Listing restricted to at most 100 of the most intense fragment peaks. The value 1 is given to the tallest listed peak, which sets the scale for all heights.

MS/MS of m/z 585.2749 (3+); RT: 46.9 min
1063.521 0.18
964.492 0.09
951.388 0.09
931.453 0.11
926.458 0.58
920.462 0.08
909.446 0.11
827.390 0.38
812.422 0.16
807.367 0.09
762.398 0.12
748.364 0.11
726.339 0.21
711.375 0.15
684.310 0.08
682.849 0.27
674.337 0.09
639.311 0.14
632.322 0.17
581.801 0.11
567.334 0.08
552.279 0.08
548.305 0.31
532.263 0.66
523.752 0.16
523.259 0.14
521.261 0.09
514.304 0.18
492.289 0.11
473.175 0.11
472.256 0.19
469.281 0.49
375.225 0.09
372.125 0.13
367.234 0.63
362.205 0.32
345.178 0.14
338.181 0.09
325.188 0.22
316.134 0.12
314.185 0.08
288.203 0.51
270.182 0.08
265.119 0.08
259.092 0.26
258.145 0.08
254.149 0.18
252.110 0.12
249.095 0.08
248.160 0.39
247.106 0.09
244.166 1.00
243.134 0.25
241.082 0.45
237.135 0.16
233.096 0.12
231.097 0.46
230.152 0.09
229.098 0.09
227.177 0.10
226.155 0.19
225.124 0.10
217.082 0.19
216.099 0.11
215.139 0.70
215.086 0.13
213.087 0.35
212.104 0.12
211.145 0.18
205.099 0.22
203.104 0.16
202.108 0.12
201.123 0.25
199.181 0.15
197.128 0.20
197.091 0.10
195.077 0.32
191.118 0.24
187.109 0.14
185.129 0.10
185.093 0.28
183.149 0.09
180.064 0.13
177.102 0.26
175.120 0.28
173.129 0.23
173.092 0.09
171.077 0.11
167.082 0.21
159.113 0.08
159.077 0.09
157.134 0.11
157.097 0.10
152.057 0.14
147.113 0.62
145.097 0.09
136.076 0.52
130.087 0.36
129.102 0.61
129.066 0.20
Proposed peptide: EEMTTVHNTYSVNTK [99%]
Calculated monoisotopic mass: 1752.7989 Da | Intensity explained: 37% | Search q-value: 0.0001 | Source protein: Guanyl-specific ribonuclease pgl-1 (pgl-1, Q9TZQ3) | Residues: 476-490 | Organism: Caenorhabditis elegans
Peak labels:
532.263 → y9++
147.113 → y1
129.102 → y1-H2O
926.458 → y8
136.076 → imm. Y
231.097 → a2
241.082 → b2-H2O
248.160 → y2
130.087 → y1-NH3
362.205 → y3
548.305 → y5
682.849 → y12++
259.092 → b2
1063.521 → y9
632.322 → y11++
812.422 → y7
523.752 → y9-NH3++
711.375 → y6
345.178 → y3-NH3
523.259 → y9-H2O++
372.125 → b3-H2O
748.364 → y13++
581.801 → y10++
909.446 → y8-NH3
473.175 → b4-H2O
674.337 → y12-NH3++
173.092 → y3-NH3++
230.152 → y2-H2O
338.181 → int(TVH)

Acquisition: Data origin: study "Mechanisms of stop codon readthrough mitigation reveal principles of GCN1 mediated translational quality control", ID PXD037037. Species listed for the study: Caenorhabditis elegans and Homo sapiens. Proteins were digested with trypsin. Which instrument and fragmentation? Q Exactive HF and HCD.